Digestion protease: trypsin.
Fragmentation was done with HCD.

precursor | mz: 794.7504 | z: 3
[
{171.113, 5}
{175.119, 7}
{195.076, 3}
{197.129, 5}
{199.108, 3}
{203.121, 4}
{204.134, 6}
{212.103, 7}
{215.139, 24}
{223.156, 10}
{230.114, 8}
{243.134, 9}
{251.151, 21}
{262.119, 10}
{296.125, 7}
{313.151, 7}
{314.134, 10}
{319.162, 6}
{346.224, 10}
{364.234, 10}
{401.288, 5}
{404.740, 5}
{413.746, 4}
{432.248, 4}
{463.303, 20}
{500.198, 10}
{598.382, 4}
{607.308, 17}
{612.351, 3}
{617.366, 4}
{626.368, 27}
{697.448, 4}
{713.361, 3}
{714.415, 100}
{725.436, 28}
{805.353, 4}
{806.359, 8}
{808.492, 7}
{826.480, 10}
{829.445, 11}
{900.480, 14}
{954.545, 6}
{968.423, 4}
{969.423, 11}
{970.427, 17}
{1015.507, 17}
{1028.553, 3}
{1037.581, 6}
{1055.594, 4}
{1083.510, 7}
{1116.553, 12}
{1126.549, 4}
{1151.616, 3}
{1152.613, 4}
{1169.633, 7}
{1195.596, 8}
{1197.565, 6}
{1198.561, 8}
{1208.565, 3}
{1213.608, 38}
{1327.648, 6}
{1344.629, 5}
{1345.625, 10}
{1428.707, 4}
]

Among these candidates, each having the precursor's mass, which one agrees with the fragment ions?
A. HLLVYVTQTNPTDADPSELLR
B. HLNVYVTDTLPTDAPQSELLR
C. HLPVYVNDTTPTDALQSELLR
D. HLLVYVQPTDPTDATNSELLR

HLLVYVTQTNPTDADPSELLR (A).

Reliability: 99%
What each peak is: 175.119 (y1); 401.288 (y3); 617.366 (y5); 714.415 (y6); 829.445 (y7); 900.480 (y8); 1015.507 (y9); 1116.553 (y10); 1213.608 (y11); 607.308 (y11²⁺); 1327.648 (y12); 1428.707 (y13); 251.151 (b2); 364.234 (b3); 463.303 (b4); 626.368 (b5); 725.436 (b6); 826.480 (b7); 413.746 (b7²⁺); 954.545 (b8); 1055.594 (b9); 1169.633 (b10); 1195.596 (y11-H2O); 346.224 (b3-H2O); 404.740 (b7-H2O²⁺); 1037.581 (b9-H2O); 1151.616 (b10-H2O); 1152.613 (b10-NH3); 223.156 (a2); 171.113 (internal PT-CO); 199.108 (internal PT); 212.103 (internal NP); 215.139 (internal EL-CO); 230.114 (internal TQ); 243.134 (internal EL); 296.125 (internal PTD-H2O); 313.151 (internal TNP); 314.134 (internal PTD); 500.198 (internal PTDAD)